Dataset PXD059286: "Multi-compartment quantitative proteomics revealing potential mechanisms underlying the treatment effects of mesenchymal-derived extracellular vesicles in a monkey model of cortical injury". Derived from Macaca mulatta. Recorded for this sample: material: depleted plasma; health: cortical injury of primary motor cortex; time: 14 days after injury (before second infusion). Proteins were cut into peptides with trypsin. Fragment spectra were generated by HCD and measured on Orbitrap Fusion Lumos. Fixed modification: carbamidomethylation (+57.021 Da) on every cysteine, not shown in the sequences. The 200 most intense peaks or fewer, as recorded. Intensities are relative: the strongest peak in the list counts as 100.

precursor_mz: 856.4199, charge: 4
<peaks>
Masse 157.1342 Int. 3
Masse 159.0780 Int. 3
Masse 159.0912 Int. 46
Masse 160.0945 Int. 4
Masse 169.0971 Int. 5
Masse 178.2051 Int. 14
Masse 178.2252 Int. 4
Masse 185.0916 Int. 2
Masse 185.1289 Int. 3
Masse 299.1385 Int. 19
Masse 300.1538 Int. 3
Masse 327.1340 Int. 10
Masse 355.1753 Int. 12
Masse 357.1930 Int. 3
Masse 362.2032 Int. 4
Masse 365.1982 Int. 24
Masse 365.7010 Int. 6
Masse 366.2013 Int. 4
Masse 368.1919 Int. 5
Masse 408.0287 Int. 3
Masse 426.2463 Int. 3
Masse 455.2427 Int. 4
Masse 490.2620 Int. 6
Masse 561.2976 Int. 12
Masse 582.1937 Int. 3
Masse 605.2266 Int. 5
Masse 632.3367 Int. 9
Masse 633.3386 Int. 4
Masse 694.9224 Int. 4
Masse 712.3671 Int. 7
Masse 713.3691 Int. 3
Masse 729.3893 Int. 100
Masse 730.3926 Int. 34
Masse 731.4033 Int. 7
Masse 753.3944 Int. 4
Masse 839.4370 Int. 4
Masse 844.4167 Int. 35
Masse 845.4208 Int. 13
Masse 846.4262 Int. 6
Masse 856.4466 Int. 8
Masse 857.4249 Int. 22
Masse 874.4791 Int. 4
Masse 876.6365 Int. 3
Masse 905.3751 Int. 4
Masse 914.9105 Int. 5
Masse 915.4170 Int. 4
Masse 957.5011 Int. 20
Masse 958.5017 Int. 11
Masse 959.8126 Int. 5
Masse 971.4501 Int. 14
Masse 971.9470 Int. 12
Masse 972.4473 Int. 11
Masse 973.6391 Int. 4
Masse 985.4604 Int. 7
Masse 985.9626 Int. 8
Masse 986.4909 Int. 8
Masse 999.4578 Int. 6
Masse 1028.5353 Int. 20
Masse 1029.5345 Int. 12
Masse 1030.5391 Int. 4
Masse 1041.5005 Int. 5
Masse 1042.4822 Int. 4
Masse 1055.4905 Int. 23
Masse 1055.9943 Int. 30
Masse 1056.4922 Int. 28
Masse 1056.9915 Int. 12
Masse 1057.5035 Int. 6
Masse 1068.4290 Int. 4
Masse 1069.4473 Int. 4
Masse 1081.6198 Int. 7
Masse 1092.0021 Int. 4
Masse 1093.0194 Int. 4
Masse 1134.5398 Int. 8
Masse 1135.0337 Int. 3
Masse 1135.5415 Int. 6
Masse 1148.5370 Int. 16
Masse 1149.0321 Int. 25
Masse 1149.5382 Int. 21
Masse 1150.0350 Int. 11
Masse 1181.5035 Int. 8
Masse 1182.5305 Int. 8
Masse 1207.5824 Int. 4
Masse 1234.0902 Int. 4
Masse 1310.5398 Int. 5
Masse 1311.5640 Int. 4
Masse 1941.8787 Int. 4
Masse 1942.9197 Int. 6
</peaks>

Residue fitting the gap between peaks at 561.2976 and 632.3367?
gap=71.0391; residue=alanine (A); residue mass=71.0371

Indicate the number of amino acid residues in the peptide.
29 residues long.

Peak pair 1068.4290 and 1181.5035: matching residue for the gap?
The distance between the peaks is 113.0745, which fits the residue mass of leucine or isoleucine (L/I), 113.0841.

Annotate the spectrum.
  362.2032 y3
  490.2620 y4
  561.2976 y5
  632.3367 y6
  729.3893 y7
  365.1982 y7^2
  844.4167 y8
  957.5011 y9
  1028.5353 y10
  327.1340 b2
  605.2266 b4
  905.3751 b7
  1068.4290 b8
  1181.5035 b9
  914.9105 b14^2
  1941.8787 b15
  971.4501 b15^2
  1055.4905 b17^2
  1148.5370 b18^2
  712.3671 y7-NH3
  299.1385 a2
  157.1342 internal AL-CO
  169.0971 internal PA
  185.1289 internal AL
  300.1538 internal ALD
  355.1753 internal PAW
  357.1930 internal AWV
  368.1919 internal PAAQ
  159.0912 imm W
  160.0945 imm W+i
  365.7010 y7^2+i
  366.2013 y7^2+2i
  633.3386 y6+i
  713.3691 y7-NH3+i
  730.3926 y7+i
  845.4208 y8+i
  846.4262 y8+2i
  915.4170 b14^2+i
  958.5017 y9+i
  971.9470 b15^2+i
  972.4473 b15^2+2i
  1029.5345 y10+i
  1030.5391 y10+2i
  1055.9943 b17^2+i
  1056.4922 b17^2+2i
  1056.9915 b17^2+3i
  1149.0321 b18^2+i
  1149.5382 b18^2+2i
  1150.0350 b18^2+3i

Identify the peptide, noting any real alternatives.
YYYDGKDYIEFNKEIPAWVALDPAAQNTK - confident